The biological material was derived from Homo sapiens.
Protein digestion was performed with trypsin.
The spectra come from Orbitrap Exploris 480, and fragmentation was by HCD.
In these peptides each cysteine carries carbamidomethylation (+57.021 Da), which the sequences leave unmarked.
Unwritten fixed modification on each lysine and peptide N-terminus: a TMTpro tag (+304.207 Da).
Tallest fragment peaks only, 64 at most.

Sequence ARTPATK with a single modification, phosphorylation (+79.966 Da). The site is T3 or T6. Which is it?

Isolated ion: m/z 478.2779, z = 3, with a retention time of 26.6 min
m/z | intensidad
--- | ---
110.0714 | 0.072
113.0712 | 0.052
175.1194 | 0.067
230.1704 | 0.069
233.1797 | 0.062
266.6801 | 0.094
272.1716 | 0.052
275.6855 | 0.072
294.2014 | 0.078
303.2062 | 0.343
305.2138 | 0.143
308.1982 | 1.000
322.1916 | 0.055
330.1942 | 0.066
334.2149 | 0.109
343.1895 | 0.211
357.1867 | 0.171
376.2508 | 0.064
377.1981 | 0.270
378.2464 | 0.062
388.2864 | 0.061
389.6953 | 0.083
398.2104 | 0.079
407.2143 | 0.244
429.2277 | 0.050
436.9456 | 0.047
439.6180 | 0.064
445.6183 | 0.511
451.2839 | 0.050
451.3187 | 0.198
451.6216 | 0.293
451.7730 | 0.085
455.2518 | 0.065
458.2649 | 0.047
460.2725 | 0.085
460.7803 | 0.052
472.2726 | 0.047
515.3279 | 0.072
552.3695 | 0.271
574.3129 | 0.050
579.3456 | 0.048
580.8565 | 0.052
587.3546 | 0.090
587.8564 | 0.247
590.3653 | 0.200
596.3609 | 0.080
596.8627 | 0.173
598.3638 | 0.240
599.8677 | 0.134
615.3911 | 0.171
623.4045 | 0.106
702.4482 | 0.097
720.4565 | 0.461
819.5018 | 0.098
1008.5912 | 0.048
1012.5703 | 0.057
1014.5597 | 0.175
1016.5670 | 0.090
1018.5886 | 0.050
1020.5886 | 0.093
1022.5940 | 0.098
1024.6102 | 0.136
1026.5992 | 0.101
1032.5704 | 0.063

The evidence from b3 2+ at 357.1867, y2 at 552.3695 and y4 at 720.4565 fits T3 and not T6. The modification is placed on T3, which gives ART[Phospho]PATK.

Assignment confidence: 0.99
Ion assignments: b2 2+ = 266.68, whole tag = 305.21, b3-H3PO4 2+ = 308.20, b3 2+ = 357.19, b1 = 376.25, parent-H3PO4 3+ = 445.62, y1 = 451.32, parent-H2O 3+ = 472.27, b2-NH3 = 515.33, y2 = 552.37, b3-H3PO4 = 615.39, y3 = 623.40, y4-H2O = 702.45, y4 = 720.46